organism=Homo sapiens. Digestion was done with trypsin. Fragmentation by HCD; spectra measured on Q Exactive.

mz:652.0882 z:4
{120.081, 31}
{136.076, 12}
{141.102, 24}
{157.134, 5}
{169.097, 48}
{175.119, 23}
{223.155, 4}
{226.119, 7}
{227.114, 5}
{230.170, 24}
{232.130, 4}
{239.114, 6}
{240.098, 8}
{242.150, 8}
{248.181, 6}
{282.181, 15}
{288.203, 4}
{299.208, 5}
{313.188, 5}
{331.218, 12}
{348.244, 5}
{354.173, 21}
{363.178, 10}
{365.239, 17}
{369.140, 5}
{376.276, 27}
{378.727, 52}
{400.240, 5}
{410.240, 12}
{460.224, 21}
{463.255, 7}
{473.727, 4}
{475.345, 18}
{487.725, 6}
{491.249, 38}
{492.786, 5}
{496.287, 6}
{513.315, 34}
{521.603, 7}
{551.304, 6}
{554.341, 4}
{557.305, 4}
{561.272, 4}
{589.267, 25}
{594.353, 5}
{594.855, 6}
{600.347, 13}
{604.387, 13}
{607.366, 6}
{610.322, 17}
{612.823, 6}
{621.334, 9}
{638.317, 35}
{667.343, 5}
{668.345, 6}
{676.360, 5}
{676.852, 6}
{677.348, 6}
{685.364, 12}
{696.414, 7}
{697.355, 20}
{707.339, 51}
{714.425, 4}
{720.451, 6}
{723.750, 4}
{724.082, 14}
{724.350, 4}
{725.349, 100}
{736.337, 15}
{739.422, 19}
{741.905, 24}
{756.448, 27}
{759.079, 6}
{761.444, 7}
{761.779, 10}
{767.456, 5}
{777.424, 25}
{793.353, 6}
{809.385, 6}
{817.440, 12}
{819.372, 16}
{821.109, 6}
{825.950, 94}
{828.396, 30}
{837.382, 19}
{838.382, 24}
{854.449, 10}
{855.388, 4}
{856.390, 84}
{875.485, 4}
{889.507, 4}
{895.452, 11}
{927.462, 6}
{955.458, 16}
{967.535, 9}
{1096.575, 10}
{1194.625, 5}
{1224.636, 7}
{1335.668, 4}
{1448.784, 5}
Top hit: (+229.16)-TC(+57.02)FSMVPALQQELDSRPQLR
ID confidence: very strong, 99%
Modifications: a TMT 6/10/11-plex tag on the N-terminus and carbamidomethylation on C2; Monoisotopic mass: 2604.3355 Da; Matched intensity: 69%; Bonds covered: 16 of 19; Measured neutral mass: 2604.324 Da; Order not shown by the fragments: L13-D14, S15-R16, P17-Q18
Annotated peaks:
F immonium 120.081
int(PA-CO) 141.102
int(PA) 169.097
y1 175.119
int(PQ) 226.119
cleaved tag 230.170
int(LQ) 242.150
int(PAL) 282.181
y2 288.203
int(ALQ) 313.188
b1 331.218
y6++ 378.727
int(PALQ) 410.240
a2 463.255
b2 491.249
y8++ 492.786
y4-NH3 496.287
y4 513.315
y9++ 557.305
a3 610.322
y10-NH3++ 612.823
y10++ 621.334
b3 638.317
int(PALQQE) 667.343
y11-H2O++ 676.360
y11-NH3++ 676.852
y11-NH3++ isotope 677.348
y11++ 685.364
a4 697.355
b4-H2O 707.339
b4 725.349
y6-NH3 739.422
y12++ 741.905
y6 756.448
y13++ 777.424
y14-NH3++ 817.440
y14++ 825.950
a5 828.396
b5-H2O 838.382
y7-NH3 854.449
b5 856.390
y15++ 875.485
a6 927.462
b6 955.458
y8-NH3 967.535
y9-NH3 1096.575
y10-NH3 1224.636